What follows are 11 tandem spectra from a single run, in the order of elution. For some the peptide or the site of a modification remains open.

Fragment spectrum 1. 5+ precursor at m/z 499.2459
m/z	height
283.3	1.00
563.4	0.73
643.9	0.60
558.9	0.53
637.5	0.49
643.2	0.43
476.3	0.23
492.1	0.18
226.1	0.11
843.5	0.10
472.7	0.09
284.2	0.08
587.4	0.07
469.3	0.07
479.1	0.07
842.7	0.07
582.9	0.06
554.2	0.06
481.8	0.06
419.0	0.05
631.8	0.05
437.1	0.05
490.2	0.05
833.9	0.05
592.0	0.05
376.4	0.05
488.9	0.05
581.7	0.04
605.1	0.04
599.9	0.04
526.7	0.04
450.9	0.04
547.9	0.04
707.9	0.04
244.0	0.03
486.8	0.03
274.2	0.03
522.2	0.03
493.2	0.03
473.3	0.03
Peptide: DKPIC[Carbamidomethyl]HTTGAFLRDEADFRDK (prob. 0.85)
Chemical formula: C107H166N32O35S; Calculated mass: 2491.1914 Da; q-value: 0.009
Fragment ions:
  283.3 y(4) 2+
  226.1 b(2)-H2O

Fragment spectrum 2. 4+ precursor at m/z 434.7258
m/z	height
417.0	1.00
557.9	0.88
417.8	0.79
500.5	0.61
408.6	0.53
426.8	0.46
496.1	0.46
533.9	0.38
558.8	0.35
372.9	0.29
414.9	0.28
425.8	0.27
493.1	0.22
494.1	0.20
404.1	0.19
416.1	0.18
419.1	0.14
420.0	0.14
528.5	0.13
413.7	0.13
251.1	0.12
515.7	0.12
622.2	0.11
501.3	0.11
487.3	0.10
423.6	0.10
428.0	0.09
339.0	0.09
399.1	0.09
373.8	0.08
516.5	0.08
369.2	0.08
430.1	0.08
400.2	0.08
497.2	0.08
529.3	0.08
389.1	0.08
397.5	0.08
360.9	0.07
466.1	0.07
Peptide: HIGWKDFTAYRWR (prob. 0.99)
Chemical formula: C83H114N24O18; Calculated mass: 1734.8743 Da; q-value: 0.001
Fragment ions:
  557.9 y(8) 2+
  500.5 y(7) 2+
  426.8 y(6) 2+
  496.1 y(11) 3+
  533.9 y(12) 3+
  493.1 b(8) 2+
  251.1 b(2)
  622.2 b(5)
  369.2 b(6) 2+
  466.1 a(4)

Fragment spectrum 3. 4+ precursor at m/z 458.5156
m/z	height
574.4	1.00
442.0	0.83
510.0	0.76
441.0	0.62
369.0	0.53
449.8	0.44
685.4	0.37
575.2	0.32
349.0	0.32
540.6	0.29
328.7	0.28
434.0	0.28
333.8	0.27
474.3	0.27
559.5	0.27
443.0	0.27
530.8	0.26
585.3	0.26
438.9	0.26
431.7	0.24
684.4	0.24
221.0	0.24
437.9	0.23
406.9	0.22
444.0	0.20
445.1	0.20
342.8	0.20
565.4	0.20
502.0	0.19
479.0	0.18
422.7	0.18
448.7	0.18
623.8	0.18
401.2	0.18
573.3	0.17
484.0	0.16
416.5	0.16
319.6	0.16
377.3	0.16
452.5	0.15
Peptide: LDRVTVEAFKPLLSSR (prob. 0.99)
Chemical formula: C82H139N23O24; Calculated mass: 1830.0363 Da; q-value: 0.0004
Fragment ions:
  574.4 y(10) 2+
  510.0 y(9) 2+
  449.8 y(12) 3+
  685.4 b(12) 2+
  349.0 y(3)
  474.3 y(8) 2+
  585.3 b(5)
  684.4 b(6)
  342.8 b(6) 2+
  623.8 y(11) 2+

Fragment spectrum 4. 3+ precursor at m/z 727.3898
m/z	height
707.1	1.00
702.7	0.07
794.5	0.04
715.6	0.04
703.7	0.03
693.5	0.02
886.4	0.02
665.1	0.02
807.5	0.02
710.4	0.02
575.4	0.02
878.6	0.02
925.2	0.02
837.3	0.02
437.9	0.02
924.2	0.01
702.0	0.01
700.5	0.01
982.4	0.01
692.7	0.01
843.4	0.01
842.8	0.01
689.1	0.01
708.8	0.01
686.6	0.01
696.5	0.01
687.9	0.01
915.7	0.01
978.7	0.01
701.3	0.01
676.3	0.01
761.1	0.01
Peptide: IRDQLQTISSSYQTLLDAK (prob. 0.60)
Fragment ions: no assignments

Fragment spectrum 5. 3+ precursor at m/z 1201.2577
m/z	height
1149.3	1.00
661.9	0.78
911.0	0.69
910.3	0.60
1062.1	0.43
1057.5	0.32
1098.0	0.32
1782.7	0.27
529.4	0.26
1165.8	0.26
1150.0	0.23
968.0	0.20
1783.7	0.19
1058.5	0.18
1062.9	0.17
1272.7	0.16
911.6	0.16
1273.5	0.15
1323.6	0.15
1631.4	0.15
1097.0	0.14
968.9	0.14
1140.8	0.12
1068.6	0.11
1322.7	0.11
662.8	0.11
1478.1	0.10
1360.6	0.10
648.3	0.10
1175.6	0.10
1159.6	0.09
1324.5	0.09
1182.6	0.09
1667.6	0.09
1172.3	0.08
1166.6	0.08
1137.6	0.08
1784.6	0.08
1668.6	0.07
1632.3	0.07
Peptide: LDSPPSFDSIYTGSSLDPPSSEPPAPPSQPPLPPK (prob. 0.60)
Fragment ions:
  661.9 y(13) 2+
  911.0 y(18) 2+
  1057.5 y(10)
  1782.7 b(17)
  529.4 y(10) 2+
  968.0 y(19) 2+
  1783.7 b(17) iso1
  1058.5 y(10) iso1
  1273.5 b(25) 2+
  1323.6 b(12)
  1631.4 b(32) 2+
  1322.7 y(13)
  1478.1 b(29) 2+
  648.3 y(6)
  1324.5 b(12) iso1
  1667.6 b(16)
  1668.6 b(16) iso1

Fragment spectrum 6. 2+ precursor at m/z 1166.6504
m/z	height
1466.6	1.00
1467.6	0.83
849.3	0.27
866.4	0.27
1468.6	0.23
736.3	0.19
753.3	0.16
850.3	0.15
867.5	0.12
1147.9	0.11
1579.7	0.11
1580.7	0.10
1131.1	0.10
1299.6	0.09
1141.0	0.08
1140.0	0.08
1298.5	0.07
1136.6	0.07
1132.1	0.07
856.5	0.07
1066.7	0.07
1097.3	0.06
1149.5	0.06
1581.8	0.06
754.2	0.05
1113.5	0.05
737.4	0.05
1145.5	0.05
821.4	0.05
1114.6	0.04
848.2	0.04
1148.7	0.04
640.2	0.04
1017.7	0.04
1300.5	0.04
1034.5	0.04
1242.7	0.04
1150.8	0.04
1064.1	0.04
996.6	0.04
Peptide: LIANLEVIPAGPQC[Carbamidomethyl]PTVEVIAK (prob. 0.60)
Fragment ions:
  1466.6 y(14)
  1467.6 y(14) iso1
  849.3 b(8)-NH3
  866.4 b(8)
  736.3 b(7)-NH3
  753.3 b(7)
  850.3 b(8)-NH3 iso1
  867.5 b(8) iso1
  1579.7 y(15)
  1580.7 y(15) iso1
  1299.6 b(13)-NH3
  1298.5 y(12)
  856.5 y(8)
  754.2 b(7) iso1
  737.4 b(7)-NH3 iso1
  640.2 y(6)-H2O
  1300.5 b(13)-NH3 iso1
  1034.5 b(10)

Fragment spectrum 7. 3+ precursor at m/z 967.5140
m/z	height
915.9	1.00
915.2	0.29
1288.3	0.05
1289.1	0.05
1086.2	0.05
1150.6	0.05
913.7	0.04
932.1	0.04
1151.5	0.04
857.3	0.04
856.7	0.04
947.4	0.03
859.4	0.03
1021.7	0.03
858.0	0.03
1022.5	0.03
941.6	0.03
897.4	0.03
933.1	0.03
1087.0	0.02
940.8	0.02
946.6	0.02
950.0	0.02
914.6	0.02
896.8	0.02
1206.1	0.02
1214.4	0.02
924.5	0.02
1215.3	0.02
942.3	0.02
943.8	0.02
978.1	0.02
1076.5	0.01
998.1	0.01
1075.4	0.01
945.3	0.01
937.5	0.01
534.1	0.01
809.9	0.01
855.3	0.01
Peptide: VLIFQEESEIPASVFVKEPVPSAAEGK (prob. 0.90)
Chemical formula: C133H210N30O42; Calculated mass: 2899.5219 Da; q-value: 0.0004
Fragment ions:
  1288.3 y(24) 2+
  1086.2 y(21) 2+
  1150.6 y(22) 2+
  913.7 y(18) 2+
  1021.7 y(20) 2+
  946.6 b(8)
  950.0 b(17)-H2O 2+

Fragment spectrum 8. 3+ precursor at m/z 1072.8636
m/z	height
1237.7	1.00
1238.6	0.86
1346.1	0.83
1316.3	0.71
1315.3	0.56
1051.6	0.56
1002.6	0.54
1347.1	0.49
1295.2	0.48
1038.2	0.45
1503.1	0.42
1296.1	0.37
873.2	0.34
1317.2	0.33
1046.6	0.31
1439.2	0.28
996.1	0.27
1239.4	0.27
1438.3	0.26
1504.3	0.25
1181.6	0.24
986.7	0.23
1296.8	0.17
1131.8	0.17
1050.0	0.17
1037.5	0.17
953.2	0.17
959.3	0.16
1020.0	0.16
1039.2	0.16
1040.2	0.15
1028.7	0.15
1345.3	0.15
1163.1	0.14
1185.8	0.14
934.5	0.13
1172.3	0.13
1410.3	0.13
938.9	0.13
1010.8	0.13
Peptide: VIEGQTDPDYQLLGQRLEGLDTDWDALR (prob. 0.90)
Chemical formula: C140H218N38O49; Calculated mass: 3215.5735 Da; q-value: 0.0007
Fragment ions:
  1237.7 y(21) 2+
  1346.1 y(23) 2+
  1002.6 y(26) 3+
  1295.2 y(22) 2+
  1503.1 y(26) 2+
  873.2 y(15) 2+
  1438.3 y(25) 2+
  1131.8 y(19) 2+
  1050.0 y(18) 2+
  959.3 y(25) 3+
  1028.7 b(18) 2+

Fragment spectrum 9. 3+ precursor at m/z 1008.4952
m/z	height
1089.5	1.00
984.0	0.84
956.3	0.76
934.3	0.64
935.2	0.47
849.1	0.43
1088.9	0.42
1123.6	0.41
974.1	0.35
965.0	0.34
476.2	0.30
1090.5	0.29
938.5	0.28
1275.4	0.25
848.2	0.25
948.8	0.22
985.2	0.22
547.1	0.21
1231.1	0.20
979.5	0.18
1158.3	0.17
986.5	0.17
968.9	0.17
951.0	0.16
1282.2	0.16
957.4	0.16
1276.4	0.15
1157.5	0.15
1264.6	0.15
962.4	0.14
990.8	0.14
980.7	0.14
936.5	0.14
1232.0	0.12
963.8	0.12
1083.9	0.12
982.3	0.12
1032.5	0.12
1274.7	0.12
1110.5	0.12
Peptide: IFEC[Carbamidomethyl]QGLPIVNGQC[Carbamidomethyl]DPYATVTLAGPFR (prob. 0.60)
Fragment ions:
  934.3 y(17) 2+
  1088.9 y(20) 2+
  476.2 y(4)
  848.2 b(7) or y(15) 2+
  547.1 y(5)
  1157.5 b(10)
  1032.5 y(10)
  1274.7 b(23) 2+

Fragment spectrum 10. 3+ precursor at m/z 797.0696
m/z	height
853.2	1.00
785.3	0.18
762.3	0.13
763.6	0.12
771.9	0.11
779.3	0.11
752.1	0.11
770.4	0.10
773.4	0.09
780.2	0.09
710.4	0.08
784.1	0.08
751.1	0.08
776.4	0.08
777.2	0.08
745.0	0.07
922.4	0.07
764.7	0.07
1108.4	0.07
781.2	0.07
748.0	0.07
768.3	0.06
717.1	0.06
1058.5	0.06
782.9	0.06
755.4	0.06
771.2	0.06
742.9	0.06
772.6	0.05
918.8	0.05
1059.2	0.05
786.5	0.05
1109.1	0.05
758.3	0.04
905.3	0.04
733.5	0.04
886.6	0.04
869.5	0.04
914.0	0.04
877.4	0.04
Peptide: ATGSEREAQAEQLLGMVAC[Carbamidomethyl]LVR (prob. 0.90)
Chemical formula: C98H169N31O34S2; Calculated mass: 2388.1890 Da; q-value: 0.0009
Fragment ions:
  785.3 b(8)-NH3 or y(14)-H2O 2+
  762.3 b(15)-H2O 2+
  771.9 b(15) 2+
  773.4 y(21) 3+
  1109.1 y(20) 2+
  905.3 y(8)

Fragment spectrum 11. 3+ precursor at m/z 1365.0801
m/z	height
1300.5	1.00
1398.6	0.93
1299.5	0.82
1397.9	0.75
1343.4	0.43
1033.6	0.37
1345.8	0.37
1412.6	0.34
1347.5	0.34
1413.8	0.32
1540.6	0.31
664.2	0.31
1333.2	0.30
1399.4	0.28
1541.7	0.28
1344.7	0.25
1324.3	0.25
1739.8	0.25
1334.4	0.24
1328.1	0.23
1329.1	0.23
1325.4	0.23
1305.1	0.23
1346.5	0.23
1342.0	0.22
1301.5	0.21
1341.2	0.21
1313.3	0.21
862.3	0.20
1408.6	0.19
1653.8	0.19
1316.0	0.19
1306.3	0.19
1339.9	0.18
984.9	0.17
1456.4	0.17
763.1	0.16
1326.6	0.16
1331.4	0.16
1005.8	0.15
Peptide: [Acetyl]-M[Oxidation]EALIPVINKLQDVFNTVGADIIQLPQIVVVGTQSSGK (prob. 0.90)
Chemical formula: C183H306N46O57S; Calculated mass: 4092.2181 Da; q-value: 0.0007
Fragment ions:
  1299.5 y(13)
  1397.9 b(25) 2+
  1343.4 y(26) 2+
  1412.6 y(14)
  1413.8 y(14) iso1
  1540.6 y(15)
  664.2 y(7)
  1541.7 y(15) iso1
  1739.8 y(33) 2+
  1341.2 b(24) 2+
  862.3 y(9)
  1408.6 b(12)
  1653.8 y(16)
  763.1 y(8)
  1005.8 y(20) 2+

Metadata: Digest: trypsin. The experiment used CID for fragmentation. Fragment m/z values are accurate only to about 0.5.